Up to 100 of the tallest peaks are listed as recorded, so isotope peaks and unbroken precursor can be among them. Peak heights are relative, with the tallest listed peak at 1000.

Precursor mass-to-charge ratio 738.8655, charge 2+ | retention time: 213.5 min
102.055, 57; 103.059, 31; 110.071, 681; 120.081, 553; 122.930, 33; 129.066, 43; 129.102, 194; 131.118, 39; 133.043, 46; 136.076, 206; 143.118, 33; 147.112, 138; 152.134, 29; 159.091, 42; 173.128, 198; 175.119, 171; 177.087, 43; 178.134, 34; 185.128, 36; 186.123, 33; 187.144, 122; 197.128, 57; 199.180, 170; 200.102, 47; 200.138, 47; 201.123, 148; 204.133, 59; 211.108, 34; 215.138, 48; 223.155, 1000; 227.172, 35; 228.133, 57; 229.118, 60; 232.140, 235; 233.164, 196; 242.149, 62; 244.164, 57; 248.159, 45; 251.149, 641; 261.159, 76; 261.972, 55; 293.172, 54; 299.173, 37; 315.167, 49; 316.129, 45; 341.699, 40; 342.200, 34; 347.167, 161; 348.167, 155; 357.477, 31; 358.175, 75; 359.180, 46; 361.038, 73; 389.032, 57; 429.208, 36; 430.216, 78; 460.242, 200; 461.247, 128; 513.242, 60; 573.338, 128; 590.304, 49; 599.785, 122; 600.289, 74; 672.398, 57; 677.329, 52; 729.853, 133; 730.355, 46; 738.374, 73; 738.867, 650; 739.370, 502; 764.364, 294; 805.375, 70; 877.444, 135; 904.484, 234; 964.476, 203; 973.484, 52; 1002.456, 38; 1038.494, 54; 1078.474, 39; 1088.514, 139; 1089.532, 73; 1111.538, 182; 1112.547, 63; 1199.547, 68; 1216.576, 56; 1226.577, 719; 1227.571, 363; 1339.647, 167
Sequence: HIDFSLSSPFGGGR
Posterior probability: 99%
Elemental formula: C66H97N19O20
Intensity explained: 52%
Backbone bonds with an ion: 10 of 13
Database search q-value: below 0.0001
Source protein: Small ribosomal subunit protein uS4 (TRIADDRAFT_35517, B3RPS2)
Residues: 153-166
Neutral mass: 1475.716 Da
Assigned peaks:
| m/z | ion |
|---|---|
| 110.071 | imm. H |
| 120.081 | imm. F |
| 173.128 | int SL-CO |
| 175.119 | y1 |
| 201.123 | int SL |
| 223.155 | a2 |
| 229.118 | int ID |
| 232.140 | y2 |
| 251.149 | b2 |
| 430.216 | y9-H2O++ |
| 513.242 | b4 |
| 590.304 | y6 |
| 677.329 | y7 |
| 729.853 | prec-H2O++ |
| 730.355 | prec-H2O++ 13C |
| 764.364 | y8 |
| 877.444 | y9 |
| 964.476 | y10 |
| 1111.538 | y11 |
| 1112.547 | y11 13C |
| 1226.577 | y12 |
| 1227.571 | y12 13C |
| 1339.647 | y13 |

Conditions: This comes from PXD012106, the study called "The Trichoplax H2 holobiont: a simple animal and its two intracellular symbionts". The specimen is from Trichoplax sp. H2. Conditions of this sample: material: whole animals. The peptides result from digestion with trypsin. The spectra come from Q Exactive, and fragmentation was by HCD.